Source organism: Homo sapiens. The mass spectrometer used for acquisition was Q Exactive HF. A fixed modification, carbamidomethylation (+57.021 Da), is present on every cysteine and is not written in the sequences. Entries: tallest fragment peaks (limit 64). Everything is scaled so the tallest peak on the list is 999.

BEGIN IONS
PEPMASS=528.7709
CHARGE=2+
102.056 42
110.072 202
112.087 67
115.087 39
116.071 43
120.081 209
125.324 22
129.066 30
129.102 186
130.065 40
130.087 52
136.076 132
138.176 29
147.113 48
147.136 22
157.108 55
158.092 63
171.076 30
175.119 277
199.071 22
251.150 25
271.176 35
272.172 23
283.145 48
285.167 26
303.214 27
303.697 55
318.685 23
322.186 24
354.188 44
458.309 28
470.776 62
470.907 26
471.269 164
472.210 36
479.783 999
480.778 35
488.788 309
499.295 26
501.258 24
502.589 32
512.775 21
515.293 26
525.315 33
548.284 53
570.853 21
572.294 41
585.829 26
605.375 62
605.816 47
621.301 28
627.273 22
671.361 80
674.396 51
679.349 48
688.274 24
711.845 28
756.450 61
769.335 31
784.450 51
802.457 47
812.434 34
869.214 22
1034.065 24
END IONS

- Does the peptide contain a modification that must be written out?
  Yes, specifically phosphorylation on S3.

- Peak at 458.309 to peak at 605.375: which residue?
  The difference is 147.066, which corresponds to phenylalanine (F), residue mass 147.068.

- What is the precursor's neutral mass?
  1055.527 Da, i.e. (m/z − 1.00728) × 2.

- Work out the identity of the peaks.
  175.119 is y1+, 458.309 is y4+, 605.375 is y5+, 285.167 is b2+, 769.335 is b6+, 157.108 is y1-H2O+, 158.092 is y1-NH3+, 271.176 is y2-NH3+, 674.396 is y6-H3PO4+, 802.457 is y7-H3PO4+, 354.188 is b3-H3PO4+, 501.258 is b4-H3PO4+, 572.294 is b5-H3PO4+, 671.361 is b6-H3PO4+, 784.450 is b7-H3PO4+, 479.783 is prec-H3PO4++, 112.087 is immonium R-NH3, 120.081 is immonium F

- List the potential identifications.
  #1 RQS[Phospho]FAVLR (confidence 0.99)

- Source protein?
  Protein phosphatase Slingshot homolog 3 (SSH3, Q8TE77), residues 35 to 42.